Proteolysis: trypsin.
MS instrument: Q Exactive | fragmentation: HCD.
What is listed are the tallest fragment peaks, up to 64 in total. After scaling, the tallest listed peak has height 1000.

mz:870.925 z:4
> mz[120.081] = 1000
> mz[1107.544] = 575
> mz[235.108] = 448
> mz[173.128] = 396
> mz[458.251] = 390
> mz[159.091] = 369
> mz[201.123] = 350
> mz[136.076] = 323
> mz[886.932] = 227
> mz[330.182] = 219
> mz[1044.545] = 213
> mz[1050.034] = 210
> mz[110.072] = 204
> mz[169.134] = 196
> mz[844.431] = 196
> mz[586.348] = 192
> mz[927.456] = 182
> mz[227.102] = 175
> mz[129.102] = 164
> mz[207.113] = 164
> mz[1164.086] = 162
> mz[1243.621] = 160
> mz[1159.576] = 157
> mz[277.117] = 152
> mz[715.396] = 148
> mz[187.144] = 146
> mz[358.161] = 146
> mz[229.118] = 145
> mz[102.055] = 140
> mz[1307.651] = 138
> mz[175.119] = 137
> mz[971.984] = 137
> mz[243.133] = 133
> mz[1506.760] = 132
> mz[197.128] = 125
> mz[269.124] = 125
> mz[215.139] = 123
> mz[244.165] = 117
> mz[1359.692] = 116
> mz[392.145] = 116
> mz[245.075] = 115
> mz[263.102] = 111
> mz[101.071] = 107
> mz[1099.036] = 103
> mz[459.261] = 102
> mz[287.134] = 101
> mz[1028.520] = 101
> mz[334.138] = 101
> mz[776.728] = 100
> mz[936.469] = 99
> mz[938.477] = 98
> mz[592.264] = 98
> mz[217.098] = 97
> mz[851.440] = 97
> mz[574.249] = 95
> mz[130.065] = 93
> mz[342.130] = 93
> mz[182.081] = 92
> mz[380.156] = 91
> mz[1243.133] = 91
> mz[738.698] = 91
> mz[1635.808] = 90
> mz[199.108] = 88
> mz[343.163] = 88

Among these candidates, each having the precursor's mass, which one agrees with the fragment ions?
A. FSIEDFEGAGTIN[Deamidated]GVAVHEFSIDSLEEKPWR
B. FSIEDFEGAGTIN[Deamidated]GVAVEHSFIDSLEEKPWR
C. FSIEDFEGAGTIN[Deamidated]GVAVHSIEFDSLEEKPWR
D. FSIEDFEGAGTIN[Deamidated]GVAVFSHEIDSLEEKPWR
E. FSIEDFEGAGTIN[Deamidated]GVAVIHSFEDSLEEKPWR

The answer is A, FSIEDFEGAGTIN[Deamidated]GVAVHEFSIDSLEEKPWR. Matched b and y fragment ions: 20 for A, 18 for B, 18 for C, 17 for D and 17 for E.

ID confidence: very strong, 98%
Assigned peaks: y1 +R 175.119, y3 +PW 458.251, y4 +K 586.348, y5 +E 715.396, y6 +E 844.431, y8 +SL 1044.545, y9 +D 1159.576, y11 +SI 1359.692, y12 +F 1506.760, y13 +E 1635.808, y14++ +H 886.932, y15++ +V 936.469, y16++ +A 971.984, y18++ +GV 1050.034, y19++ +N[Deamidated] 1107.544, y19+++ 738.698, y20++ +I 1164.086, y22++ +GT 1243.133, b2 +FS 235.108, b5 +IED 592.264, y15-H2O++ 927.456, y19-NH3++ 1099.036, b2-H2O 217.098, b3-H2O 330.182, b5-H2O 574.249, a2 207.113, internal-SI-CO 173.128, internal-TI-CO 187.144, internal-TI-H2O 197.128, internal-SI 201.123, internal-TI 215.139, internal-IN[Deamidated] 229.118, internal-IE 243.133, internal-ED 245.075, internal-DF 263.102, internal-FE 277.117, internal-GAGT 287.134, internal-FEG 334.138, internal-N[Deamidated]GVA 343.163, internal-IED 358.161, internal-EDF 392.145, E immonium 102.055, H immonium 110.072, F immonium 120.081, W immonium 159.091